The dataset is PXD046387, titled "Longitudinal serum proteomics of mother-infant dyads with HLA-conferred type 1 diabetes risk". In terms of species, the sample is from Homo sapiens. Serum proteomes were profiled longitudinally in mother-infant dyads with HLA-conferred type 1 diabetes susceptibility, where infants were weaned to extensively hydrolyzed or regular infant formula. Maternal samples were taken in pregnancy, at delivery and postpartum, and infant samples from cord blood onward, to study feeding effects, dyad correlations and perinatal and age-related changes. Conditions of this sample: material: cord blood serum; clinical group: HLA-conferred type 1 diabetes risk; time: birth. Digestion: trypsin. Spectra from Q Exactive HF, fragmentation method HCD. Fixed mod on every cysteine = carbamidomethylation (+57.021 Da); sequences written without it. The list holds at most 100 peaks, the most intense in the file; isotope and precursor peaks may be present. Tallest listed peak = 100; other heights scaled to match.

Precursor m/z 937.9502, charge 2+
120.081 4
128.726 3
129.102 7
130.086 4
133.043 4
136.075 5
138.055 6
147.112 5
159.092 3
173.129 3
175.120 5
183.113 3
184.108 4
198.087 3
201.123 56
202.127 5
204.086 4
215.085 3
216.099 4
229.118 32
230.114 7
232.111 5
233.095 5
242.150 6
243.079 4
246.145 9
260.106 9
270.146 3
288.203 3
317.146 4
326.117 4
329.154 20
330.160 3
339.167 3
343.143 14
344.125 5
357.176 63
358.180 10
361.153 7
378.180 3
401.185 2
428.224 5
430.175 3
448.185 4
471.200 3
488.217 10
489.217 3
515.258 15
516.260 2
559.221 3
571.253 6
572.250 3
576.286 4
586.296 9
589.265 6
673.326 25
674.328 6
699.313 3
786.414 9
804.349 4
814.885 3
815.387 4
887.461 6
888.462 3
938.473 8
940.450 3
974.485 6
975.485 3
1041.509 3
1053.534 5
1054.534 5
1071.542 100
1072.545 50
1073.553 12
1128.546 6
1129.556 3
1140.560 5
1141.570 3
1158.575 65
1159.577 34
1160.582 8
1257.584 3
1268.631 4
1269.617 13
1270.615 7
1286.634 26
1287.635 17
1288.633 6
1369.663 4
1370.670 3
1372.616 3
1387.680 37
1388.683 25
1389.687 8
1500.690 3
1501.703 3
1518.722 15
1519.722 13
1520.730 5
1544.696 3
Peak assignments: 175.120 is y1 +R; 329.154 is y3 +GD(-18.01); 428.224 is y4 +V; 515.258 is y5 +S; 586.296 is y6 +A; 673.326 is y7 +S; 786.414 is y8 +L; 887.461 is y9 +T; 974.485 is y10 +S; 1071.542 is y11 +P; 1158.575 is y12 +S; 1286.634 is y13 +Q; 1387.680 is y14 +T; 1518.722 is y15 +M; 229.118 is b2 +DI; 357.176 is b3 +Q; 488.217 is b4 +M; 589.265 is b5 +T; 804.349 is b7 +QS; 1053.534 is y11-H2O; 1140.560 is y12-H2O; 1268.631 is y13-H2O; 1269.617 is y13-NH3; 1369.663 is y14-H2O; 1501.703 is y15-NH3; 814.885 is y16-H2O 2+; 815.387 is y16-NH3 2+; 339.167 is b3-H2O; 571.253 is b5-H2O; 699.313 is b6-H2O; 201.123 is a2; 198.087 is QS-H2O internal; 215.085 is MT-H2O internal; 216.099 is QS internal; 230.114 is TQ internal; 232.111 is QM-CO internal; 233.095 is MT internal; 242.150 is IQ internal; 260.106 is QM internal; 317.146 is TQS internal; 343.143 is QMT-H2O internal; 361.153 is QMT internal; 448.185 is MTQS internal; 202.127 is a2 13C; 330.160 is y3 13C; 358.180 is b3 13C; 489.217 is b4 13C; 516.260 is y5 13C; 674.328 is y7 13C; 888.462 is y9 13C; 975.485 is y10 13C; 1054.534 is y11-H2O 13C; 1072.545 is y11 13C; 1073.553 is y11 13C2; 1141.570 is y12-H2O 13C; 1159.577 is y12 13C; 1160.582 is y12 13C2; 1270.615 is y13-NH3 13C; 1287.635 is y13 13C; 1288.633 is y13 13C2; 1370.670 is y14-H2O 13C; 1388.683 is y14 13C; 1389.687 is y14 13C2; 1519.722 is y15 13C; 1520.730 is y15 13C2
Suggested sequence: DIQMTQSPSTLSASVGD(-18.01)R 90%
Formula: C76H127N23O30S | Monoisotopic mass: 1873.8840 Da | Precursor error: +1.0 ppm | Bond coverage: 15 of 17 | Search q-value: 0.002 | Residues the ladder does not order: D1-I2, G16-D17